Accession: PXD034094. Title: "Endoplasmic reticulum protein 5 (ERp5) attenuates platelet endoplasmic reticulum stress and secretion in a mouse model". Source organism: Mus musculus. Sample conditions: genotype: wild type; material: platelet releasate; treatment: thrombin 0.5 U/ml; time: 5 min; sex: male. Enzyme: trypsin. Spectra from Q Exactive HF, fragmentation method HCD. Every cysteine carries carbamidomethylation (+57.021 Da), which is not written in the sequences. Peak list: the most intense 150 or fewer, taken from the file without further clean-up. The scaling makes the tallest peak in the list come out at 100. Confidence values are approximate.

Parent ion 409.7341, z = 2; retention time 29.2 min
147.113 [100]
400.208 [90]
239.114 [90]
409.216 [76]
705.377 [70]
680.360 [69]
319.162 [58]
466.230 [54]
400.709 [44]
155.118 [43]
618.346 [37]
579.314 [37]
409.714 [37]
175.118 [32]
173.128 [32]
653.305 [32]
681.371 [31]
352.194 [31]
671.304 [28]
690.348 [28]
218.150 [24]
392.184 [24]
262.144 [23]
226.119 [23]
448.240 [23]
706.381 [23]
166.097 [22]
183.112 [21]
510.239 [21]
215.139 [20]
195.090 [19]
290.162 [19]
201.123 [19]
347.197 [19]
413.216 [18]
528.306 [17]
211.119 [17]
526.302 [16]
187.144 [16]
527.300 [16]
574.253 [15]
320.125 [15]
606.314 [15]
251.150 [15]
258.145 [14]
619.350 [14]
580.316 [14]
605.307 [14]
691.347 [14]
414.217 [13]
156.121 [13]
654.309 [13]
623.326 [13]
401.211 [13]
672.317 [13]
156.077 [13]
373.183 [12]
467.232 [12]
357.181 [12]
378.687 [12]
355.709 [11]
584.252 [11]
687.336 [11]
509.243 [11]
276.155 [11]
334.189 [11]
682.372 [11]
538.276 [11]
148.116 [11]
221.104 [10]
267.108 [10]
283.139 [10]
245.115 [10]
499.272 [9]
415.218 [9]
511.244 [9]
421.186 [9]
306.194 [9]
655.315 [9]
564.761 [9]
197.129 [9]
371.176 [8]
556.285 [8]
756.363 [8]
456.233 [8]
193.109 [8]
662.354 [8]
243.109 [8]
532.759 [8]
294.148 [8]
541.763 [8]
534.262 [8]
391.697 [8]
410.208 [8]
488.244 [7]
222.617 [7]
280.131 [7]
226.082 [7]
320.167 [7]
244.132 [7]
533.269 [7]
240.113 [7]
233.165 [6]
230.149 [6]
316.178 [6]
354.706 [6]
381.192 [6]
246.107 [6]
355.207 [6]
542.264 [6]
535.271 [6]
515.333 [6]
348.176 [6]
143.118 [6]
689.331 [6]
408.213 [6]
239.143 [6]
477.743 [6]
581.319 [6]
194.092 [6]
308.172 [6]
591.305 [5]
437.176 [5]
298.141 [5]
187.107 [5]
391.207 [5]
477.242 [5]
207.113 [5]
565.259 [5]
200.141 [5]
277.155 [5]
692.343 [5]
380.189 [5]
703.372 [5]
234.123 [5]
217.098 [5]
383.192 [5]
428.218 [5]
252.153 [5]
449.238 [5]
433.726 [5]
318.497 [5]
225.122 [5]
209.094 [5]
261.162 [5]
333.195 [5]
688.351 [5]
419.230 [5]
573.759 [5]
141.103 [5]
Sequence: LSGITEAK
Conf.: 99%
Competing matches: none found
Molecular formula: C35H63N9O13
Calculated mass: 817.4545 Da
Explained intensity: 18%
Protein match: Serine (or cysteine) peptidase inhibitor, clade A, member 3K (Serpina3k, A0A0R4J0I1)
Location: 343-350
Species: Mus musculus
Marked peaks: 147.113 y1 | 148.116 y1 isotope | 173.128 a2 | 183.112 b2-H2O | 200.141 y2-H2O | 201.123 b2 | 218.150 y2 | 230.149 a3 | 258.145 b3 | 415.218 ITEA internal | 448.240 y4 | 618.346 y6 | 619.350 y6 isotope | 688.351 y7-NH3 | 705.377 y7 | 706.381 y7 isotope